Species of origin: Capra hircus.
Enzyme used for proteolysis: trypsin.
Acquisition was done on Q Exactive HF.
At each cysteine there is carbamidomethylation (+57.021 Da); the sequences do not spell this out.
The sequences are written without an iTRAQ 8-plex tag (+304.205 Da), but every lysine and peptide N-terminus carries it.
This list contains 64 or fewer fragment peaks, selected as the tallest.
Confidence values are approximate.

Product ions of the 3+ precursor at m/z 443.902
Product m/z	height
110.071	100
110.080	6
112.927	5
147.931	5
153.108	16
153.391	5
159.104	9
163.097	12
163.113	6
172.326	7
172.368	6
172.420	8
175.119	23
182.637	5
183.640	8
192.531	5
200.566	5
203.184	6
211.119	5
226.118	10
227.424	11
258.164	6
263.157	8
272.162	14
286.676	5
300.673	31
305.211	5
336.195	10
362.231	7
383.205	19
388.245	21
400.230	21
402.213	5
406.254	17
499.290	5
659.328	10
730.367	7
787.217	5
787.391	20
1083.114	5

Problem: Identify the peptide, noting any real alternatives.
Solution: THGACVPQR (prob. 99%)

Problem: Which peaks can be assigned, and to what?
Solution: 175.119 -> y1 | 400.230 -> y3 | 499.290 -> y4 | 659.328 -> y5 | 730.367 -> y6 | 787.391 -> y7 | 406.254 -> b1 | 272.162 -> b2^2 | 300.673 -> b3^2 | 336.195 -> b4^2 | 383.205 -> y3-17 | 263.157 -> b2-18^2 | 226.118 -> int(PQ) | 110.071 -> immonium H | 305.211 -> whole tag

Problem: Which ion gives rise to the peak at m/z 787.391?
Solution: m/z 787.391: y7, the last 7 residues (GACVPQR), charge 1+.

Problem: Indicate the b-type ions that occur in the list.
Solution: b1, b2, b3 and b4.

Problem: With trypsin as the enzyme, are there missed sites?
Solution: No, none.